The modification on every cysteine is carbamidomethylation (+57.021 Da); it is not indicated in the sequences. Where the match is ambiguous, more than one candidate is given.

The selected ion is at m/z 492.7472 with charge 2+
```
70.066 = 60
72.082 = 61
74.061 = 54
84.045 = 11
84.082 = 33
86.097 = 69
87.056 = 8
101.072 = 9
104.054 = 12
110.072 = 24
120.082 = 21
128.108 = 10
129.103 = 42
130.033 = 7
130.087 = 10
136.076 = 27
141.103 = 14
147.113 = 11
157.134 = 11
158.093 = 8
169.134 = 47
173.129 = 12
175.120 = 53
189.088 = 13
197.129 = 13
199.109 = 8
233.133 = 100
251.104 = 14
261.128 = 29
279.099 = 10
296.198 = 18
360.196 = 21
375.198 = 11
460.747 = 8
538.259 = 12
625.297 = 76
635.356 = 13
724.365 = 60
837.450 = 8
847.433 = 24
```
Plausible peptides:
- M[Oxidation]LVSYAER - confident
Molecular formula: C42H69N11O14S | Theoretical neutral mass: 983.4746 Da | Error: +5.3 ppm | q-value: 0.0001 | Order not fixed by the main ion series: A6-E7
Interpreted peaks: imm. V at 72.082, imm. E-H2O at 84.045, imm. L/I at 86.097, imm. M at 104.054, imm. Y at 136.076, y1-NH3 at 158.093, y1 at 175.120, b2-CH4SO at 197.129, a2 at 233.133, internal SY at 251.104, b2 at 261.128, b3-CH4SO at 296.198, b3 at 360.196, y3 at 375.198, precursor-CH4SO²⁺ at 460.747, y4 at 538.259, y5 at 625.297, y6 at 724.365, y7 at 837.450

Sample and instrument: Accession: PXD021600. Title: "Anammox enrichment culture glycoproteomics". The study's record names Candidatus Kuenenia stuttgartensis and Candidatus Brocadia sapporoensis. Sample details: material: enrichment culture biomass. Enzymatic digestion was performed using trypsin. Acquisition: HCD on Q Exactive.